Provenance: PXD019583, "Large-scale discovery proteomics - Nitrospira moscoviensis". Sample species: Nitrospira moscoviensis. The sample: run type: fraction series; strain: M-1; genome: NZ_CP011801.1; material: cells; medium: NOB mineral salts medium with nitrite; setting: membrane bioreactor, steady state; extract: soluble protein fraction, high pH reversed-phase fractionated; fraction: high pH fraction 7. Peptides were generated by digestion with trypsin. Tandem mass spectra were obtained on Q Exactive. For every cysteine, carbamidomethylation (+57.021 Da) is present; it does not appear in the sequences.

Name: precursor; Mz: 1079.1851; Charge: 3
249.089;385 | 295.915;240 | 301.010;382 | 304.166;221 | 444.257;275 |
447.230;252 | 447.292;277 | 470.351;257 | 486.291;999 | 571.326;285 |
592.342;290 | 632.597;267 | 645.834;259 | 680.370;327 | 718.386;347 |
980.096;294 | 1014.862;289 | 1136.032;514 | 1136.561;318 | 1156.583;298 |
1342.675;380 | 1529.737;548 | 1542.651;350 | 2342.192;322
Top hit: M[Oxidation]TPGIGFVFPGQGSQSVGMGQALYEGHPELK - uncertain, 60%; other - uncertain, 40%
Measured neutral mass: 3234.533 Da
Fragment matches: y4 (486.291) | y6 (680.370) | y14 (1529.737) | b2 (249.089) | internal-GFV (304.166)